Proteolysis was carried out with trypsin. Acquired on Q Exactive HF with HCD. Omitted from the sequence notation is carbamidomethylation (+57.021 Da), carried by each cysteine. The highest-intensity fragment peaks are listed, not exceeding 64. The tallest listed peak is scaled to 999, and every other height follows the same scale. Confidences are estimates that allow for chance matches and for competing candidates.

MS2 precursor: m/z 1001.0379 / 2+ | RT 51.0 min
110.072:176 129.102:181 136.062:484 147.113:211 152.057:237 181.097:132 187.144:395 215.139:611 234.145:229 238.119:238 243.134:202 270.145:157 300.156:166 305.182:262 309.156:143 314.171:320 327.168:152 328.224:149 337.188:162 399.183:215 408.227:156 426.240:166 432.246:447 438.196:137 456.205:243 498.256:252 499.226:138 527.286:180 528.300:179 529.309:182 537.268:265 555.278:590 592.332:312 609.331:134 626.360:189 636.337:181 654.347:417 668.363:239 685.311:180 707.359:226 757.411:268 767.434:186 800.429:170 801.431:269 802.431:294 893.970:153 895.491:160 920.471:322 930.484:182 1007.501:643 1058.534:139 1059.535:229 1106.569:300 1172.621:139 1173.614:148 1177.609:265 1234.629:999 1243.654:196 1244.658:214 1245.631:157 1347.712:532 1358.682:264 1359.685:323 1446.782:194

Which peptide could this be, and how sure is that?
VGPTAEVIGAVSGGVDSTVASK
Posterior probability: 0.90

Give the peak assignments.
147.113 = y1, 234.145 = y2, 305.182 = y3, 592.332 = y6, 707.359 = y7, 920.471 = y10, 1007.501 = y11, 1106.569 = y12, 1177.609 = y13, 1234.629 = y14, 1347.712 = y15, 1446.782 = y16, 426.240 = b5, 555.278 = b6, 654.347 = b7, 767.434 = b8, 895.491 = b10, 337.188 = b4-H2O, 408.227 = b5-H2O, 537.268 = b6-H2O, 636.337 = b7-H2O, 129.102 = a2, 527.286 = a6, 270.145 = PTA internal, 300.156 = AEV internal, 327.168 = GPTA internal, 498.256 = PTAEV internal

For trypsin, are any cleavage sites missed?
Zero missed sites.

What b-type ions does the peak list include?
b5, b6, b7, b8 and b10.

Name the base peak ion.
m/z 1234.629 is labelled y14, which refers to the last 14 residues (GAVSGGVDSTVASK), charge 1+.